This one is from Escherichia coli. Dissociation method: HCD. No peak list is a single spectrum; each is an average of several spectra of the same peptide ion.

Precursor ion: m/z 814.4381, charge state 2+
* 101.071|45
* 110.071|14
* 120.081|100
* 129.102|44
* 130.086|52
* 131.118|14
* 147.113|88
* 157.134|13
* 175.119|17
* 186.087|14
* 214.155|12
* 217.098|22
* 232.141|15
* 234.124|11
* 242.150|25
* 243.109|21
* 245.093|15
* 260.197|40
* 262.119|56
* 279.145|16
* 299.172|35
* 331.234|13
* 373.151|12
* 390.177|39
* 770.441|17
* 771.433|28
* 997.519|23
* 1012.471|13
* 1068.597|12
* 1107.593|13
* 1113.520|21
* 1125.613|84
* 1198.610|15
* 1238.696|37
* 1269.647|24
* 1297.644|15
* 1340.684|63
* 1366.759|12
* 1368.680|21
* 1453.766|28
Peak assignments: 147.113: y1; 260.197: y2; 331.234: y3; 1366.759: y13; 262.119: b2; 1012.471: b9; 1113.520: b10; 1297.644: b12; 1368.680: b13; 129.102: y1-H2O; 130.086: y1-NH3; 245.093: b2-NH3; 234.124: a2; 1269.647: a12; 1340.684: a13; 120.081: imm. F
Proposed peptides:
- FNTYTTNAVTIAALK (prob. 0.90)
Mods: none | Formula: C74H118N18O23 | Cleavages seen: 6 of 14 | Residues whose order the peaks leave open: F1-N2, T3-V9, I11-A12